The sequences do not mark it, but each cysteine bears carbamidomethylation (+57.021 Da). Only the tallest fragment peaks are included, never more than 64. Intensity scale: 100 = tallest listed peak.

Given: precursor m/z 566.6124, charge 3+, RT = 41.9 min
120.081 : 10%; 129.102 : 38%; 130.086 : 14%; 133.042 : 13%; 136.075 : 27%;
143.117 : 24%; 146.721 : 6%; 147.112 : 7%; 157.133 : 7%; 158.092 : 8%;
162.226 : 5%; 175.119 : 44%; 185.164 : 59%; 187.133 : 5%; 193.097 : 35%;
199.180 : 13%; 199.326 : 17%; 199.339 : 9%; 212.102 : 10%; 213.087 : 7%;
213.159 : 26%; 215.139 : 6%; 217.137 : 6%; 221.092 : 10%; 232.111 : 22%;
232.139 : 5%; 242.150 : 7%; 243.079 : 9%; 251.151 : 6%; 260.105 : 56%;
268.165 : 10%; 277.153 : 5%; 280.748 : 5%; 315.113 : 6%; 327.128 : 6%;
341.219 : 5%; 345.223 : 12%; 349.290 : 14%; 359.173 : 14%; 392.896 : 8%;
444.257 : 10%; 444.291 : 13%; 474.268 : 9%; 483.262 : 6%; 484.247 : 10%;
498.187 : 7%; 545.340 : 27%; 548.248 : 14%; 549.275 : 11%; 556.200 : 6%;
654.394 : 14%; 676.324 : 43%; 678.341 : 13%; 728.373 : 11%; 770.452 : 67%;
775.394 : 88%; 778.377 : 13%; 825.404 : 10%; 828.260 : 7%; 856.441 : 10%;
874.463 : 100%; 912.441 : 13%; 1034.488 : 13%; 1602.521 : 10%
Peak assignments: y1 +R = 175.119 | y3 +GI = 345.223 | y4 +V = 444.291 | y5 +T = 545.340 | y7 +PQ = 770.452 | b2 +VL = 213.159 | y1-NH3 = 158.092 | a2 = 185.164 | internal DPN = 327.128 | imm. C(cam) = 133.042
ID: VLDPNDNCPQTVGIR
Confidence: 90%
Could also be: none in contention
Modified residues: only the fixed ones | Elemental formula: C70H116N22O25S | Mass error: -2.9 ppm | Matched intensity: 24% | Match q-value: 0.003 | Precursor neutral mass: 1696.815 Da | Order not shown by the fragments: V1-L2, D3-C8, P9-Q10, G13-I14
Probable co-eluting peptide: VCVVSDLEGR/2 at m/z 567.28, with y2 = 232.139 | b2 = 260.105 | b3 = 359.173 | y4 = 474.268 | y6 = 676.324 | y7 = 775.394 | y8 = 874.463 | y9 = 1034.488

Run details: Sampled organism(s): Schistosoma mansoni. The protease used was trypsin. Mass spectrometer: Q Exactive HF.